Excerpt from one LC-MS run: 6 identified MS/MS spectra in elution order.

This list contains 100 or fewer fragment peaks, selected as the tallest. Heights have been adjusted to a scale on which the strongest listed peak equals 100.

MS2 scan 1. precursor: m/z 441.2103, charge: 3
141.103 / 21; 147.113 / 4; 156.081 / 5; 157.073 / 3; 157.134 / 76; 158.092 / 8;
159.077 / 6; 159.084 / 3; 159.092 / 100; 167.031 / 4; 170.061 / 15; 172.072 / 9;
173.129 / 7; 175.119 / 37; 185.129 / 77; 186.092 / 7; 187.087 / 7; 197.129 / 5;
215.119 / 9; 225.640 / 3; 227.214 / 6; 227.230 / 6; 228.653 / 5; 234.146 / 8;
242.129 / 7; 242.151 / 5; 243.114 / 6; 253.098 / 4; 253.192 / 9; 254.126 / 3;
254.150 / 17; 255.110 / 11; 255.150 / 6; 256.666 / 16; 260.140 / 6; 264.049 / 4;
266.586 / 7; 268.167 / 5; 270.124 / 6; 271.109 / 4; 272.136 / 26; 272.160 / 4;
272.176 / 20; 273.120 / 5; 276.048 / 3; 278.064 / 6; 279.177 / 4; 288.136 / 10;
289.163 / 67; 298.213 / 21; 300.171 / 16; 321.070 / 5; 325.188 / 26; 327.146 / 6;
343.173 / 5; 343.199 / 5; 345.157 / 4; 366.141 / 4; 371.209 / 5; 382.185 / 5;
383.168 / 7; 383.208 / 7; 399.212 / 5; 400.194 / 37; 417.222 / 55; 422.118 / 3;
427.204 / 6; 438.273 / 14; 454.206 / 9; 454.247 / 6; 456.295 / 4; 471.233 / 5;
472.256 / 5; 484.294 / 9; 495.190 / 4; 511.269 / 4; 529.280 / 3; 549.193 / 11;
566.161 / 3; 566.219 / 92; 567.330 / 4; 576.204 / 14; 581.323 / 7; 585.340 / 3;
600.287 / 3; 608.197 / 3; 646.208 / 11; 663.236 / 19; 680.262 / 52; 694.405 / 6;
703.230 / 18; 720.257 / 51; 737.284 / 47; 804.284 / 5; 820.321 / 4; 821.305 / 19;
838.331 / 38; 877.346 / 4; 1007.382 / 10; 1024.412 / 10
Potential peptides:
#1 IAIWTGNC[+45.9877]QNR 0.90
What each peak is:
* 175.12 = y1+
* 289.16 = y2+
* 417.22 = y3+
* 566.22 = y4+
* 680.26 = y5+
* 737.28 = y6+
* 838.33 = y7+
* 1024.41 = y8+
* 185.13 = b2+
* 298.21 = b3+
* 484.29 = b4+
* 585.34 = b5+
* 158.09 = y1-NH3+
* 272.14 = y2-NH3+
* 399.21 = y3-H2O+
* 400.19 = y3-NH3+
* 549.19 = y4-NH3+
* 663.24 = y5-NH3+
* 720.26 = y6-NH3+
* 820.32 = y7-H2O+
* 821.31 = y7-NH3+
* 1007.38 = y8-NH3+
* 567.33 = b5-H2O+
* 157.13 = a2+
* 456.30 = a4+
* 159.08 = int(TG)
* 172.07 = int(GN)
* 255.11 = int(TGN-H2O)
* 260.14 = int(WT-CO)
* 264.05 = int(NC[+45.9877])
* 270.12 = int(WT-H2O)
* 272.18 = int(IW-CO)
* 273.12 = int(TGN)
* 278.06 = int(C[+45.9877]Q)
* 288.14 = int(WT)
* 300.17 = int(IW)
* 321.07 = int(GNC[+45.9877])
* 327.15 = int(WTG-H2O)
* 345.16 = int(WTG)
* 371.21 = int(AIW)
* 422.12 = int(TGNC[+45.9877])
* 472.26 = int(AIWT)
* 159.09 = imm. W

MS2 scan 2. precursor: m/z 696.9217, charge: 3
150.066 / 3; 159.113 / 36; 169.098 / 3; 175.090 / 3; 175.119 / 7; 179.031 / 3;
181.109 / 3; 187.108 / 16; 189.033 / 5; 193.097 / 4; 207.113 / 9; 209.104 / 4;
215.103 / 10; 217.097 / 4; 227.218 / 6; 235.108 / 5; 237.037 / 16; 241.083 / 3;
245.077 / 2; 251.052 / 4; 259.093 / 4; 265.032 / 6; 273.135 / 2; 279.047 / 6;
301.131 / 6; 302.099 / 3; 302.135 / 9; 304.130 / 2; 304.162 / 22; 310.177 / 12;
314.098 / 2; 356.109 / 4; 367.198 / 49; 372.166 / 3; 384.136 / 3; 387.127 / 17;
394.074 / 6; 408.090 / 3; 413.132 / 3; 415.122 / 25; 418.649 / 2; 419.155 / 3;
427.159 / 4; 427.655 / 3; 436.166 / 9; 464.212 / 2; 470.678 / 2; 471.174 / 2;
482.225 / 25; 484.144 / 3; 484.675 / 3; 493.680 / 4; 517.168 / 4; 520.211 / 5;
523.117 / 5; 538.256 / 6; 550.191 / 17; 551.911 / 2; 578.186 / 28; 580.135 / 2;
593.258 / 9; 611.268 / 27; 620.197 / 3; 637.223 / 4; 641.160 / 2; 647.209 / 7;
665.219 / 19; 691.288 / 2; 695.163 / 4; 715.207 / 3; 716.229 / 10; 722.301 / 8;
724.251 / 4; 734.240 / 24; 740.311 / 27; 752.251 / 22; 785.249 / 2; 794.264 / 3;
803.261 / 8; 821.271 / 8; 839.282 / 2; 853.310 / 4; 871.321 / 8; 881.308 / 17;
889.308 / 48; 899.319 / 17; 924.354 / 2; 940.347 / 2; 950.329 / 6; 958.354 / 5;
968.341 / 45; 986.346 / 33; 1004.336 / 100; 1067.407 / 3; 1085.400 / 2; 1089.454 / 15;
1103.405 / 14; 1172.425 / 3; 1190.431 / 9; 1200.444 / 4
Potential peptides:
#1 GC[+45.9877]AHYSSFSVDC[+45.9877]EEDGYK 0.90
What each peak is:
* 310.18 = y2+
* 367.20 = y3+
* 482.23 = y4+
* 611.27 = y5+
* 740.31 = y6+
* 889.31 = y7+
* 1004.34 = y8+
* 1103.41 = y9+
* 1190.43 = y10+
* 415.12 = b4+
* 578.19 = b5+
* 665.22 = b6+
* 752.25 = b7+
* 899.32 = b8+
* 986.35 = b9+
* 493.68 = b9++
* 1200.44 = b11+
* 464.21 = y4-H2O+
* 593.26 = y5-H2O+
* 722.30 = y6-H2O+
* 1172.43 = y10-H2O+
* 647.21 = b6-H2O+
* 734.24 = b7-H2O+
* 881.31 = b8-H2O+
* 968.34 = b9-H2O+
* 484.68 = b9-H2O++
* 1067.41 = b10-H2O+
* 179.03 = a2+
* 387.13 = a4+
* 550.19 = a5+
* 637.22 = a6+
* 724.25 = a7+
* 871.32 = a8+
* 958.35 = a9+
* 159.11 = int(SV-CO)
* 169.10 = int(SV-H2O)
* 181.11 = int(AH-CO)
* 187.11 = int(SV)
* 207.11 = int(SF-CO)
* 209.10 = int(AH)
* 215.10 = int(VD)
* 217.10 = int(SF-H2O)
* 235.11 = int(SF)
* 237.04 = int(DC[+45.9877]-CO)
* 241.08 = int(EE-H2O)
* 245.08 = int(ED)
* 251.05 = int(C[+45.9877]E-CO)
* 259.09 = int(EE)
* 265.03 = int(DC[+45.9877])
* 273.14 = int(HY-CO)
* 279.05 = int(C[+45.9877]E)
* 301.13 = int(HY)
* 302.10 = int(EDG)
* 302.14 = int(SVD)
* 372.17 = int(AHY)
* 394.07 = int(DC[+45.9877]E)
* 408.09 = int(C[+45.9877]EE)
* 523.12 = int(DC[+45.9877]EE)

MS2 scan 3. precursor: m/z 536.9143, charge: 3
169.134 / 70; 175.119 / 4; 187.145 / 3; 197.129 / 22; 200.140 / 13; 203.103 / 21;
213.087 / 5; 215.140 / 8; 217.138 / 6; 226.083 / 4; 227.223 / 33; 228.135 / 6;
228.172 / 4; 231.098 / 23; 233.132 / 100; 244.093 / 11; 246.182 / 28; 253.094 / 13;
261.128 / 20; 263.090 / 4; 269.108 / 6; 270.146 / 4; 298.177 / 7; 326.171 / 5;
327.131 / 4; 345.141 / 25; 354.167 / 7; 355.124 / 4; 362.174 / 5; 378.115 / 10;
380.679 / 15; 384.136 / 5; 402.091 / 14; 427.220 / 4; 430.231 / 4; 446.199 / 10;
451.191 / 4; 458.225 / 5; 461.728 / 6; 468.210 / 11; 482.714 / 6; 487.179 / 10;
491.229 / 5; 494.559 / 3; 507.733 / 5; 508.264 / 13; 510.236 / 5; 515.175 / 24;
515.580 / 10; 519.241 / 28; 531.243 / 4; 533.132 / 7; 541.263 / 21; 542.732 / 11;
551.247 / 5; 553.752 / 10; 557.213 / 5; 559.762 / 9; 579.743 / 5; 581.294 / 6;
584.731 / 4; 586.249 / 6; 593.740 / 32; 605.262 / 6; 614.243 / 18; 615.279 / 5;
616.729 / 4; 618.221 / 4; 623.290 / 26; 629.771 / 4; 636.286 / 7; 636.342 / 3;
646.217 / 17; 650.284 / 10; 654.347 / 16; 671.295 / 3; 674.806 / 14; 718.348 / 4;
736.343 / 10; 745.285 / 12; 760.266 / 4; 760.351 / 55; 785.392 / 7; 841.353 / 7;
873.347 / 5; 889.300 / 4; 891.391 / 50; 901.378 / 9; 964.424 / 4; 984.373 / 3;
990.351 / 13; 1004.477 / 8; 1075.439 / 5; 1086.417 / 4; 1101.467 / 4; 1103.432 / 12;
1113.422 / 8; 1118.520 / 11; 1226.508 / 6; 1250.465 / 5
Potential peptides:
#1 M[+15.9949]LTENIMHDC[+45.9877]IVK 0.90
What each peak is:
* 246.18 = y2+
* 508.26 = y4+
* 623.29 = y5+
* 760.35 = y6+
* 380.68 = y6++
* 891.39 = y7+
* 446.20 = y7++
* 1004.48 = y8+
* 1118.52 = y9+
* 559.76 = y9++
* 674.81 = y11++
* 261.13 = b2+
* 362.17 = b3+
* 605.26 = b5+
* 718.35 = b6+
* 1101.47 = b9+
* 1250.47 = b10+
* 228.17 = y2-H2O+
* 615.28 = y10-H2O++
* 197.13 = b2-CH4SO+
* 298.18 = b3-CH4SO+
* 427.22 = b4-CH4SO+
* 541.26 = b5-CH4SO+
* 654.35 = b6-CH4SO+
* 785.39 = b7-CH4SO+
* 542.73 = b9-NH3++
* 616.73 = b10-H2O++
* 233.13 = a2+
* 515.58 = prec-CH4SO+++
* 531.24 = prec-NH3+++
* 327.13 = int(TEN-H2O)
* 345.14 = int(TEN)
* 378.12 = int(DC[+45.9877]I)
* 384.14 = int(MHD)
* 402.09 = int(HDC[+45.9877])
* 458.23 = int(LTEN)
* 515.18 = int(HDC[+45.9877]I)
* 533.13 = int(MHDC[+45.9877])

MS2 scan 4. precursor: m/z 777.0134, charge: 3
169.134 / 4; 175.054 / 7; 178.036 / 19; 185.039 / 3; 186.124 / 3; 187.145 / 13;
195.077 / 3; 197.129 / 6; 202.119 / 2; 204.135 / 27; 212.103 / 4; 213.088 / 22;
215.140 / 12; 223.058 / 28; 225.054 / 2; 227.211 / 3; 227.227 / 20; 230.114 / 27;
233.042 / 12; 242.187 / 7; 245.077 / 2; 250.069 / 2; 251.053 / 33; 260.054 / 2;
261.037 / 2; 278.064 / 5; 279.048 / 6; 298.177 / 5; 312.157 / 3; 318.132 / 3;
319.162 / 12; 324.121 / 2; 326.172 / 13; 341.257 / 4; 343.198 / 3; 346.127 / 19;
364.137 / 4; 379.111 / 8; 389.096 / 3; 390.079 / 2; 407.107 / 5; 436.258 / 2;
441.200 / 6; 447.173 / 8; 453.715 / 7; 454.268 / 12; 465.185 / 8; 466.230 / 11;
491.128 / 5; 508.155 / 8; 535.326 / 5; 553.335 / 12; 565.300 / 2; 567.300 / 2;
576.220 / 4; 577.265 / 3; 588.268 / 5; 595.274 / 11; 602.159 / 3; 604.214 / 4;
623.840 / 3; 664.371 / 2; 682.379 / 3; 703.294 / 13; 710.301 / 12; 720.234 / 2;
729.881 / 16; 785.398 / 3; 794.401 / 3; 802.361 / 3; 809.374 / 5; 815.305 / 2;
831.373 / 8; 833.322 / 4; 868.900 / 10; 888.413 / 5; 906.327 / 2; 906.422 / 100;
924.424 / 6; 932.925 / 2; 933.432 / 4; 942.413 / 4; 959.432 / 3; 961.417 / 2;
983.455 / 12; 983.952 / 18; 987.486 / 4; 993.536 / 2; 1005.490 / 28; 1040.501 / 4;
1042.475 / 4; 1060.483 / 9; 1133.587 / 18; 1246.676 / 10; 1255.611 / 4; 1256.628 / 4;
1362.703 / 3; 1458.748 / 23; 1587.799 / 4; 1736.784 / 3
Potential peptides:
#1 C[+45.9877]TITQC[+45.9877]EPDIKVPVDEFDGK 0.90
What each peak is:
* 204.14 = y2+
* 319.16 = y3+
* 466.23 = y4+
* 595.27 = y5+
* 710.30 = y6+
* 809.37 = y7+
* 906.42 = y8+
* 453.72 = y8++
* 1005.49 = y9+
* 1133.59 = y10+
* 567.30 = y10++
* 1246.68 = y11+
* 623.84 = y11++
* 1458.75 = y13+
* 729.88 = y13++
* 1587.80 = y14+
* 794.40 = y14++
* 1736.78 = y15+
* 868.90 = y15++
* 932.93 = y16++
* 983.46 = y17++
* 251.05 = b2+
* 364.14 = b3+
* 465.19 = b4+
* 186.12 = y2-H2O+
* 577.27 = y5-H2O+
* 888.41 = y8-H2O+
* 987.49 = y9-H2O+
* 785.40 = y14-H2O++
* 924.42 = y16-NH3++
* 233.04 = b2-H2O+
* 346.13 = b3-H2O+
* 447.17 = b4-H2O+
* 576.22 = b5-NH3+
* 223.06 = a2+
* 169.13 = int(VP-CO)
* 187.15 = int(TI-CO)
* 197.13 = int(VP)
* 202.12 = int(TQ-CO)
* 212.10 = int(TQ-H2O)
* 213.09 = int(PD)
* 215.14 = int(TI)
* 230.11 = int(TQ)
* 242.19 = int(IK)
* 245.08 = int(DE)
* 250.07 = int(QC[+45.9877]-CO)
* 261.04 = int(C[+45.9877]E-H2O)
* 278.06 = int(QC[+45.9877])
* 279.05 = int(C[+45.9877]E)
* 312.16 = int(PVD)
* 326.17 = int(PDI)
* 341.26 = int(IKV)
* 343.20 = int(ITQ)
* 379.11 = int(TQC[+45.9877])
* 389.10 = int(QC[+45.9877]E-H2O)
* 407.11 = int(QC[+45.9877]E)
* 441.20 = int(PVDE)
* 454.27 = int(PDIK)
* 491.13 = int(C[+45.9877]EPD)
* 508.16 = int(TQC[+45.9877]E)
* 553.34 = int(PDIKV)
* 588.27 = int(PVDEF)
* 703.29 = int(PVDEFD)
* 933.43 = y16++ M+1
* 983.95 = y17++ M+1

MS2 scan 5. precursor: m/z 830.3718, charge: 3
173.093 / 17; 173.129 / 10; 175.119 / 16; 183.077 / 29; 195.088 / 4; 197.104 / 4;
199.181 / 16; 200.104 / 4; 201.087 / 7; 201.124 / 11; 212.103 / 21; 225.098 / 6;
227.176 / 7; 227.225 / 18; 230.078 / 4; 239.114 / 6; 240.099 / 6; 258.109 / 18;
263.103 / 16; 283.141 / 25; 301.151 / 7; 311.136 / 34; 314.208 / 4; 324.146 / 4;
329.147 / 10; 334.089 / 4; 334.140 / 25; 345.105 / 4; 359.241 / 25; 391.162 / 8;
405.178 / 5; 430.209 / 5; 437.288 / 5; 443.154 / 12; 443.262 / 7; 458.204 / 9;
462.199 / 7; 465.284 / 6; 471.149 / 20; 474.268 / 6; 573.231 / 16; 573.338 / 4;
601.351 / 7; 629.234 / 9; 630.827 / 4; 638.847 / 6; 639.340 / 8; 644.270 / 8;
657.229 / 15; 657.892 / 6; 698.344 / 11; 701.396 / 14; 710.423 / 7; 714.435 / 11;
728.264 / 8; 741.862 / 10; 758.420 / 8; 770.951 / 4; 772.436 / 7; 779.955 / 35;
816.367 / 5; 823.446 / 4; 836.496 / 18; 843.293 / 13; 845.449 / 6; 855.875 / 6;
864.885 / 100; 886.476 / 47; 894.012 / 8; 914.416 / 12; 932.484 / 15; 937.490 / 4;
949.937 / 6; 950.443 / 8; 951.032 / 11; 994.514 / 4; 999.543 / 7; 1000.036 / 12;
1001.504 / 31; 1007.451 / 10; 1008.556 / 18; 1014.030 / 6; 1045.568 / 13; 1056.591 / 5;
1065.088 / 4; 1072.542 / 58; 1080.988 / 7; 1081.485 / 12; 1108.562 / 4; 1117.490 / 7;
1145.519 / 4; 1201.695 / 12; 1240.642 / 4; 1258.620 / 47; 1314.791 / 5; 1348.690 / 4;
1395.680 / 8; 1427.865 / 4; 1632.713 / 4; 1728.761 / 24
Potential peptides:
#1 EAGAFDAVPC[+45.9877]SHWADGGAGAVDLAR 0.90
What each peak is:
* 175.12 = y1+
* 359.24 = y3+
* 474.27 = y4+
* 573.34 = y5+
* 701.40 = y7+
* 772.44 = y8+
* 886.48 = y10+
* 1001.50 = y11+
* 1072.54 = y12+
* 1258.62 = y13+
* 1395.68 = y14+
* 698.34 = y14++
* 741.86 = y15++
* 1728.76 = y17+
* 864.89 = y17++
* 914.42 = y18++
* 949.94 = y19++
* 1007.45 = y20++
* 1080.99 = y21++
* 201.09 = b2+
* 258.11 = b3+
* 329.15 = b4+
* 855.88 = y17-H2O++
* 183.08 = b2-H2O+
* 240.10 = b3-H2O+
* 311.14 = b4-H2O+
* 458.20 = b5-H2O+
* 573.23 = b6-H2O+
* 644.27 = b7-H2O+
* 173.09 = a2+
* 301.15 = a4+
* 197.10 = int(SH-CO)
* 200.10 = int(AGA)
* 225.10 = int(SH)
* 230.08 = int(DGG)
* 263.10 = int(FD)
* 324.15 = int(HW)
* 334.09 = int(PC[+45.9877]S)
* 334.14 = int(AFD)
* 391.16 = int(GAFD)
* 405.18 = int(AFDA)
* 471.15 = int(PC[+45.9877]SH)
* 657.23 = int(PC[+45.9877]SHW)
* 728.26 = int(PC[+45.9877]SHWA)
* 950.44 = y19++ M+1
* 1081.49 = y21++ M+1

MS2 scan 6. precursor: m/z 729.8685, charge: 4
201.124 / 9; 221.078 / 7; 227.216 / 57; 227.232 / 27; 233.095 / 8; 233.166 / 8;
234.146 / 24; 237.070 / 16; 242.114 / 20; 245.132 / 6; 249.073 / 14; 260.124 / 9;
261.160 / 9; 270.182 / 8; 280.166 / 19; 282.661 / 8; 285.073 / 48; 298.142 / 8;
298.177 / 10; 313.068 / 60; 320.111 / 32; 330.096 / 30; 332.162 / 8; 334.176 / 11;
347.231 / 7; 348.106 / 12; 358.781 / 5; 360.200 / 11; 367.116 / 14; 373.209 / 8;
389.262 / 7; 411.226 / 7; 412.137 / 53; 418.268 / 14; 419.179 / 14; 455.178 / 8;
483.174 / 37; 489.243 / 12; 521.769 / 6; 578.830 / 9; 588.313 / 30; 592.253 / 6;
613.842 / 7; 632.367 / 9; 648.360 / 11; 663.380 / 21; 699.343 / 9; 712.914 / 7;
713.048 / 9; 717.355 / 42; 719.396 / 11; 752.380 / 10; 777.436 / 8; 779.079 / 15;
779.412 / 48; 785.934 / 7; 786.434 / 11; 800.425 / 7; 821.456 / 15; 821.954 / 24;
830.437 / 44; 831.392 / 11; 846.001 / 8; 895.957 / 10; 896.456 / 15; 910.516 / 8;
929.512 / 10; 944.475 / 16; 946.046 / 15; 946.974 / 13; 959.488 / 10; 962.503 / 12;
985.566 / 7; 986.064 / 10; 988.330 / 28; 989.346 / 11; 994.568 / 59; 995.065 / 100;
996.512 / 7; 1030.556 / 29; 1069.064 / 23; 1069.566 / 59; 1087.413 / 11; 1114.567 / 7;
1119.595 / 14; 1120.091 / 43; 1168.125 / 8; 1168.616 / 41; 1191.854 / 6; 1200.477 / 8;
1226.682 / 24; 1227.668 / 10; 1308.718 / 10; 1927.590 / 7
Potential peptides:
#1 YC[+45.9877]VAVPTC[+45.9877]PAELLRPIHEIATEAISK 0.90
What each peak is:
* 234.15 = y2+
* 347.23 = y3+
* 418.27 = y4+
* 648.36 = y6+
* 719.40 = y7+
* 360.20 = y7++
* 1308.72 = y12+
* 846.00 = y15++
* 910.52 = y16++
* 946.05 = y17++
* 994.57 = y18++
* 663.38 = y18+++
* 1069.06 = y19++
* 713.05 = y19+++
* 1119.60 = y20++
* 1168.13 = y21++
* 779.08 = y21+++
* 313.07 = b2+
* 412.14 = b3+
* 483.17 = b4+
* 201.12 = y4-NH3++
* 985.57 = y18-H2O++
* 986.06 = y18-NH3++
* 285.07 = a2+
* 455.18 = a4+
* 270.18 = int(VAV)
* 280.17 = int(VPT-H2O)
* 298.14 = int(PAE)
* 298.18 = int(VPT)
* 320.11 = int(C[+45.9877]VA)
* 330.10 = int(PTC[+45.9877]-H2O)
* 348.11 = int(PTC[+45.9877])
* 411.23 = int(PAEL)
* 419.18 = int(C[+45.9877]VAV)
* 995.07 = y18++ M+1

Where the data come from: The sample comes from Danio rerio. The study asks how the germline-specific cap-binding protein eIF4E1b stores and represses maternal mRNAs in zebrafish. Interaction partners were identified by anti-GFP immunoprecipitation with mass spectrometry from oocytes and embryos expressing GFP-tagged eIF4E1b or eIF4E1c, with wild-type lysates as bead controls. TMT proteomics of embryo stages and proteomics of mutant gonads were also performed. Anti-GFP agarose immunoprecipitation from oocyte or embryo lysates, on-bead tryptic digestion; nanoLC (PepMap C18, 120 min gradient) on Orbitrap Exploris 480 or Orbitrap Eclipse with FAIMS, data-dependent acquisition. The peptides result from digestion with trypsin. Fragmented using HCD.